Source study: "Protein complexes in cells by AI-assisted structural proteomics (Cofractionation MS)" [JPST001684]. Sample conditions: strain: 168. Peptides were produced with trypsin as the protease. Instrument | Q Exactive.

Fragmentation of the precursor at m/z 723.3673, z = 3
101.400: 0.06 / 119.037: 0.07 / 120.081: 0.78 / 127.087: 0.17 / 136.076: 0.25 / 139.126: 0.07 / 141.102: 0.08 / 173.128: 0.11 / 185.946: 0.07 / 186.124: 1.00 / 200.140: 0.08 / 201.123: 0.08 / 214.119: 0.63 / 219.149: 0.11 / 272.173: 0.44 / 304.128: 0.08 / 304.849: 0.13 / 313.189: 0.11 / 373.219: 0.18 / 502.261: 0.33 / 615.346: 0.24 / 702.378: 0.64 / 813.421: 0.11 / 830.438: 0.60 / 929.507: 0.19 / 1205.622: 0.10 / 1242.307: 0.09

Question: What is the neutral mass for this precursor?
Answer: 2167.080 Da, which is the difference m/z − 1.00728 multiplied by 3.

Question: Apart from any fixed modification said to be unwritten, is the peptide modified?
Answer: The answer is no.

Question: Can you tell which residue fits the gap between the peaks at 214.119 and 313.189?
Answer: It works out to 99.070, which fits valine (V) (residue mass 99.068).

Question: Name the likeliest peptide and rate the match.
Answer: NVVGTYSIEEFVQSLETPR (almost certain)

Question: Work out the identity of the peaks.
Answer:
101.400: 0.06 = unassigned / 119.037: 0.07 = unassigned / 120.081: 0.78 = F immonium / 127.087: 0.17 = unassigned / 136.076: 0.25 = Y immonium / 139.126: 0.07 = unassigned / 141.102: 0.08 = unassigned / 173.128: 0.11 = int(SI-CO) / 185.946: 0.07 = unassigned / 186.124: 1.00 = a2 / 200.140: 0.08 = unassigned / 201.123: 0.08 = int(SI) / 214.119: 0.63 = b2 / 219.149: 0.11 = unassigned / 272.173: 0.44 = y2 / 304.128: 0.08 = unassigned / 304.849: 0.13 = unassigned / 313.189: 0.11 = b3 / 373.219: 0.18 = y3 / 502.261: 0.33 = y4 / 615.346: 0.24 = y5 / 702.378: 0.64 = y6 / 813.421: 0.11 = unassigned / 830.438: 0.60 = y7 / 929.507: 0.19 = y8 / 1205.622: 0.10 = y10 / 1242.307: 0.09 = unassigned

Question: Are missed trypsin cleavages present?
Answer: No missed sites.

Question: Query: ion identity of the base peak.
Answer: m/z 186.124 is assigned as a2, that is, the first 2 residues (NV), charge 1+, minus CO.

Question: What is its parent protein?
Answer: 6-phosphogluconate dehydrogenase, NADP(+)-dependent, decarboxylating (gndA, P80859), residues 50 to 68.